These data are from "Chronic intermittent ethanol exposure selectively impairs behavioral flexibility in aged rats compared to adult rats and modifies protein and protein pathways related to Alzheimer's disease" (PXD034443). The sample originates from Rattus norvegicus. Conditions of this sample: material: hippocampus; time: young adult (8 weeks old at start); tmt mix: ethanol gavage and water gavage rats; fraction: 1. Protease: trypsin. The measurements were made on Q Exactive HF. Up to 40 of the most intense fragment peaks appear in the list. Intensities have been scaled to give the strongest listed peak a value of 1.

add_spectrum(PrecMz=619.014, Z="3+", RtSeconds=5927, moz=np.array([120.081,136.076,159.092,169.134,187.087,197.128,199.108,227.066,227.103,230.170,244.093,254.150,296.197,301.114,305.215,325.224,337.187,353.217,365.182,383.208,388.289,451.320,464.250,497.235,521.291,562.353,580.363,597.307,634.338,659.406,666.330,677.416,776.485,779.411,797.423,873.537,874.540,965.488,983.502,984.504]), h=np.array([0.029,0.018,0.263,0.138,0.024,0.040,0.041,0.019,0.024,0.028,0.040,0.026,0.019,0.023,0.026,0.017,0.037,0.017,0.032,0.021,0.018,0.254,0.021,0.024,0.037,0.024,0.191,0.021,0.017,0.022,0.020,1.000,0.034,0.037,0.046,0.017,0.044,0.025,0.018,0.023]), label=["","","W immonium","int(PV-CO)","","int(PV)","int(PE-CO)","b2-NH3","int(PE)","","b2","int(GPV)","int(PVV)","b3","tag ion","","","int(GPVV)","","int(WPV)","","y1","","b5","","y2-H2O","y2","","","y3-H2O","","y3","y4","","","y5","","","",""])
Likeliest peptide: DQGPVVSLWPVPEK[TMTpro]
Certainty: 99%
Competing matches: none in contention
Elemental formula: C80[13C]7H136N18[15N]2O24
Explained intensity: 82%
Backbone bonds with an ion: 8 of 13
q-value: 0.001
From protein: Glycerophosphocholine cholinephosphodiesterase ENPP6 (Enpp6, B0BND0)
Position in protein: 269-282
Measured neutral mass: 1854.020 Da
Order not fixed by the main ion series: D1-Q2, P4-V5, V6-W9